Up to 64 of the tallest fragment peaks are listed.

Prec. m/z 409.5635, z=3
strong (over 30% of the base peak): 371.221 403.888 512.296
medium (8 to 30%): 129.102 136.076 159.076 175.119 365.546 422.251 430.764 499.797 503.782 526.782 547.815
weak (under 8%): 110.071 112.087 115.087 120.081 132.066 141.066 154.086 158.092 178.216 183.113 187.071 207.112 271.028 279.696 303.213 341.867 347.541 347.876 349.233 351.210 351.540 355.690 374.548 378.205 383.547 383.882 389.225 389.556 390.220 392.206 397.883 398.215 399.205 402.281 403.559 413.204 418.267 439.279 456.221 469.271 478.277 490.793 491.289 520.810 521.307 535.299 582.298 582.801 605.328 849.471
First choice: DAYYRRVKR
Probability correct: 99%
Competing matches: none in contention
Mods: none | Monoisotopic mass: 1225.6680 Da | Mass error: +0.6 ppm | Explained intensity: 66% | Protein match: FACT complex subunit SPT16 (SUPT16H, Q9Y5B9) | Protein positions: 8-16 | Organism: Homo sapiens | Precursor neutral mass: 1225.669 Da | Stretches of unproven order: Y4-R5
Ions assigned:
ion	m/z
y1	175.119
y2	303.213
y3	402.281
y4(2+)	279.696
y6(2+)	439.279
y7(2+)	520.810
y7(3+)	347.541
y8(3+)	371.221
b2	187.071
b6(2+)	413.204
b8(2+)	526.782
y1-NH3	158.092
y5-NH3(2+)	349.233
y6-NH3(2+)	430.764
y7-NH3(2+)	512.296
y8-NH3(2+)	547.815
a2	159.076
precursor-H2O(3+)	403.559
precursor-NH3(3+)	403.888
immonium R-NH3	112.087
immonium Y	136.076
y7(3+) iso1	347.876
y7(2+) iso1	521.307

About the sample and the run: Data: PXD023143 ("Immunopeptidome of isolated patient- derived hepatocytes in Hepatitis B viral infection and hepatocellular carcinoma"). The biological source of the sample is Homo sapiens. Conditions of this sample: extract: HLA-I bound peptides (immunoprecipitation). Take into account that no protease digestion was applied to these peptides. Instrument: Orbitrap Fusion Lumos, HCD.